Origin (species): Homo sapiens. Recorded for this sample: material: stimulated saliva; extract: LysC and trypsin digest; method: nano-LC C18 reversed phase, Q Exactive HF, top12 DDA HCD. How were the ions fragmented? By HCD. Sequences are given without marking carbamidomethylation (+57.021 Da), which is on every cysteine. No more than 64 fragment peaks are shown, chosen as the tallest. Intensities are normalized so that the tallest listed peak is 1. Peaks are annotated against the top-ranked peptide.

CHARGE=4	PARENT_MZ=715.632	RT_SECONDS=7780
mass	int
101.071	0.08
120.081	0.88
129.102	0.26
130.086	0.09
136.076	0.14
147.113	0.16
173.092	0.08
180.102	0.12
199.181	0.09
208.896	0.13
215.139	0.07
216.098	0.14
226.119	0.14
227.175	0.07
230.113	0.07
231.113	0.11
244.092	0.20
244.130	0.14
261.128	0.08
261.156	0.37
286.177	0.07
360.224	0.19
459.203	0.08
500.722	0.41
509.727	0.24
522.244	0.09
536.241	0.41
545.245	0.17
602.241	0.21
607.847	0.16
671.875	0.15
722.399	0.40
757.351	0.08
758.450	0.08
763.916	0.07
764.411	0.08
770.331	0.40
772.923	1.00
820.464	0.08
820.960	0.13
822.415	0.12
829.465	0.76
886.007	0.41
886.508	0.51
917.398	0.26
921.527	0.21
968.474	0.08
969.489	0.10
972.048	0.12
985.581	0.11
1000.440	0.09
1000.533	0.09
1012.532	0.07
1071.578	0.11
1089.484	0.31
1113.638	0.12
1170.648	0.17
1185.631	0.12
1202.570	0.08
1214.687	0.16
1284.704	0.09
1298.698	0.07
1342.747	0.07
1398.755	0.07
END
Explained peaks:
147.11	y1
261.16	y2
360.22	y3
758.45	y6
886.51	y7
985.58	y8
1113.64	y9
1214.69	y10
607.85	y10^2
1342.75	y11
671.88	y11^2
722.40	y12^2
772.92	y13^2
829.47	y14^2
886.01	y15^2
921.53	y16^2
972.05	y17^2
244.09	b2
602.24	b5
770.33	b7
917.40	b8
459.20	b8^2
509.73	b9^2
1089.48	b10
545.25	b10^2
1202.57	b11
129.10	y1-H2O
130.09	y1-NH3
244.13	y2-NH3
763.92	y13-H2O^2
764.41	y13-NH3^2
820.46	y14-H2O^2
820.96	y14-NH3^2
1000.44	b9-H2O
500.72	b9-H2O^2
536.24	b10-H2O^2
216.10	a2
173.09	int TA
199.18	int LL-CO
215.14	int LT
227.18	int LL
230.11	int TQ
286.18	int TAL
101.07	imm(Q)
120.08	imm(F)
Peptide: NEDKDPAFTALLTTQTQVQREIVNK, 90%
PTMs: none
Theoretical neutral mass: 2858.4774 Da
From protein: Cysteine-rich secretory protein 3 (CRISP3, P54108)
Location: 21-45
Residues whose order the peaks leave open: N1-E2, D3-D5, P6-A7, R20-I22